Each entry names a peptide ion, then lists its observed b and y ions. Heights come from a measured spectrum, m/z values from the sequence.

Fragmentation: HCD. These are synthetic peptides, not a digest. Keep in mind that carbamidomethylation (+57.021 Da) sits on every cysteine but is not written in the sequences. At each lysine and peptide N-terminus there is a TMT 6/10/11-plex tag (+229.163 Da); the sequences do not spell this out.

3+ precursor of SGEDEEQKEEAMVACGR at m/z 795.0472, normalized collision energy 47
175.12	699	y1
232.14	230	y2
317.20	290	b1
374.22	150	b2
392.17	230	y3
463.21	240	y4
503.27	270	b3
562.28	160	y5
618.29	999	b4
681.35	80	b8 2+
693.32	100	y6
745.87	150	b9 2+
747.34	420	b5
764.35	250	y7
810.39	350	b10 2+
876.38	280	b6
893.40	210	y8
1004.44	90	b7
1005.46	110	y15 2+

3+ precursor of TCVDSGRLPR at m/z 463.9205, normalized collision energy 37
175.12	130	y1
271.18	10	y4 2+
272.17	120	y2
299.69	20	y5 2+
331.22	70	b1
343.21	999	y6 2+
385.26	100	y3
400.72	20	y7 2+
450.26	20	y8 2+
491.25	270	b2
503.25	70	b7 2+
530.27	60	y9 2+
559.79	10	b8 2+
590.32	60	b3
608.32	50	b9 2+
685.41	20	y6
705.34	360	b4
800.44	10	y7
849.40	20	b6

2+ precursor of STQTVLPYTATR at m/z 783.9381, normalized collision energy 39
175.12	629	y1
276.17	60	y2
317.20	380	b1
347.20	120	y3
418.25	230	b2
448.25	100	y4
546.31	340	b3
647.36	689	b4
708.37	509	y6
746.42	999	b5
821.45	300	y7
859.51	849	b6
920.52	170	y8
1021.57	240	y9
1149.63	110	y10
1250.67	170	y11

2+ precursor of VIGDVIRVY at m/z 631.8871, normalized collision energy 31
329.24	375	b1
442.32	125	b2
491.82	749	b7 2+
541.35	250	b8 2+
614.37	999	b4
649.40	999	y5
713.44	500	b5
821.45	250	y7
826.52	125	b6
934.54	749	y8